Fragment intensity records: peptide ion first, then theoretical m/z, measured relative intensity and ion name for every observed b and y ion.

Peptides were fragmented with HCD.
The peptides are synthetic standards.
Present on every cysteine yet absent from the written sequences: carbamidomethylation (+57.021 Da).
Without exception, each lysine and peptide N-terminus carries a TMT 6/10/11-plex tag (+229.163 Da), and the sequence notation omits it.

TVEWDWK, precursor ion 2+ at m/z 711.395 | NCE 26
331.2179 [20] <b1>
376.2757 [31] <y1>
430.2863 [17] <b2>
559.3289 [29] <b3>
562.3550 [100] <y2>
677.3820 [13] <y3>
745.4082 [7] <b4>
860.4351 [87] <b5>
863.4613 [23] <y4>
992.5039 [16] <y5>
1046.5144 [5] <b6>
1091.5723 [14] <y6>

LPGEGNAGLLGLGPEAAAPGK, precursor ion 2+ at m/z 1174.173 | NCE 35
343.2543 [38] <b1>
376.2757 [11] <y1>
433.2972 [3] <y2>
440.3070 [2] <b2>
497.3285 [2] <b3>
530.3500 [100] <y3>
601.3871 [27] <y4>
626.3711 [8] <b4>
672.4242 [11] <y5>
683.3926 [2] <b5>
743.4613 [10] <y6>
797.4355 [8] <b6>
868.4726 [7] <b7>
872.5039 [1] <y7>
925.4941 [10] <b8>
969.5566 [13] <y8>
1003.0494 [10] <y20(2+)>
1026.5781 [24] <y9>
1038.5781 [16] <b9>
1139.6622 [5] <y10>
1151.6622 [14] <b10>
1196.6836 [16] <y11>
1208.6836 [11] <b11>
1309.7677 [7] <y12>
1321.7677 [12] <b12>
1378.7892 [7] <b13>
1422.8518 [1] <y13>
1479.8733 [4] <y14>
1550.9104 [2] <y15>
1604.8845 [3] <b15>
1675.9216 [3] <b16>
1721.9747 [2] <y17>
1746.9587 [5] <b17>
1817.9958 [5] <b18>

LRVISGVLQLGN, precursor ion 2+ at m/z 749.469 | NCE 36
133.0608 [11] <y1>
190.0822 [11] <y2>
303.1663 [7] <y3>
343.2543 [2] <b1>
428.2843 [3] <b6(2+)>
431.2249 [2] <y4>
477.8185 [12] <b7(2+)>
499.3554 [2] <b2>
534.3605 [26] <b8(2+)>
598.3898 [100] <b9(2+)>
654.9319 [18] <b10(2+)>
683.4426 [15] <b11(2+)>
711.5079 [2] <b4>
798.5399 [1] <b5>
855.5613 [3] <b6>
954.6298 [9] <b7>
1067.7139 [15] <b8>
1195.7725 [11] <b9>

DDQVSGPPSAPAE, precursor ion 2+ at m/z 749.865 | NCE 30
148.0604 [4] <y1>
219.0975 [13] <y2>
316.1503 [100] <y3>
345.1971 [12] <b1>
387.1874 [9] <y4>
460.2241 [8] <b2>
571.2722 [2] <y6>
588.2827 [9] <b3>
668.3250 [10] <y7>
687.3511 [23] <b4>
725.3464 [2] <y8>
774.3831 [20] <b5>
831.4046 [48] <b6>
928.4573 [5] <b7>
1112.5421 [18] <b9>
1183.5792 [47] <b10>

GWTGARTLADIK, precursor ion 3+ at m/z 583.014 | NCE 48
287.1917 [54] <b1>
376.2757 [100] <y1>
429.7428 [13] <b6(2+)>
445.2814 [39] <y6(2+)>
473.2710 [35] <b2>
480.2667 [3] <b7(2+)>
489.3598 [95] <y2>
536.8087 [4] <b8(2+)>
572.3273 [8] <b9(2+)>
574.3187 [31] <b3>
604.3867 [25] <y3>
629.8407 [31] <b10(2+)>
631.3401 [61] <b4>
675.4238 [29] <y4>
702.3773 [29] <b5>
788.5079 [8] <y5>
889.5556 [5] <y6>
1258.6742 [4] <b10>

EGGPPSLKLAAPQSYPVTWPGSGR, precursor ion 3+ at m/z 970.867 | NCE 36
175.1190 [15] <y1>
232.1404 [4] <y2>
319.1725 [2] <y3>
359.2128 [29] <b1>
376.1939 [3] <y4>
416.2343 [11] <b2>
473.2557 [97] <b3>
478.7511 [1] <y9(2+)>
570.3085 [9] <b4>
612.8713 [56] <b8(2+)>
659.3260 [21] <y6>
667.3613 [1] <b5>
669.4133 [51] <b9(2+)>
704.9318 [100] <b10(2+)>
716.3544 [5] <y13(2+)>
740.4504 [89] <b11(2+)>
754.3933 [10] <b6>
760.3737 [17] <y7>
788.9768 [2] <b12(2+)>
853.0061 [12] <b13(2+)>
859.4421 [6] <y8>
867.4774 [11] <b7>
896.5221 [14] <b14(2+)>
956.4948 [70] <y9>
978.0538 [13] <b15(2+)>
1022.5625 [3] <y17(2+)>
1026.5801 [2] <b16(2+)>
1076.1144 [5] <b17(2+)>
1119.5582 [14] <y10>
1126.6382 [3] <b18(2+)>
1206.5902 [15] <y11>
1219.6779 [4] <b19(2+)>
1224.7352 [6] <b8>
1276.6948 [2] <y23(2+)>
1334.6488 [5] <y12>
1368.7417 [3] <b23(2+)>
1408.8564 [9] <b10>
1431.7015 [62] <y13>
1479.8936 [10] <b11>
1502.7386 [16] <y14>
1573.7758 [12] <y15>
1686.8599 [5] <y16>

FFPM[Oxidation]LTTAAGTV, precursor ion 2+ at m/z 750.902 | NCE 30
118.0863 [8] <y1>
219.1339 [23] <y2>
276.1554 [13] <y3>
377.2386 [15] <b1>
768.3952 [100] <b4>
881.4792 [69] <b5>
982.5269 [28] <b6>
1083.5746 [36] <b7>
1154.6117 [36] <b8>
1225.6488 [28] <b9>

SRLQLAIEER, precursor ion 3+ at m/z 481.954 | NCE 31
175.1190 [38] <y1>
237.1553 [6] <b2(2+)>
273.6477 [1] <y4(2+)>
293.6974 [2] <b3(2+)>
304.1616 [67] <y2>
357.7266 [5] <b4(2+)>
414.2687 [5] <b5(2+)>
433.2041 [9] <y3>
449.7872 [23] <b6(2+)>
506.3293 [30] <b7(2+)>
546.2882 [16] <y4>
570.8505 [100] <b8(2+)>
586.3874 [6] <b3>
617.3253 [25] <y5>
635.3718 [31] <b9(2+)>
730.4094 [12] <y6>
858.4680 [3] <y7>
898.5671 [5] <b6>
971.5520 [2] <y8>
1011.6512 [2] <b7>
1140.6938 [1] <b8>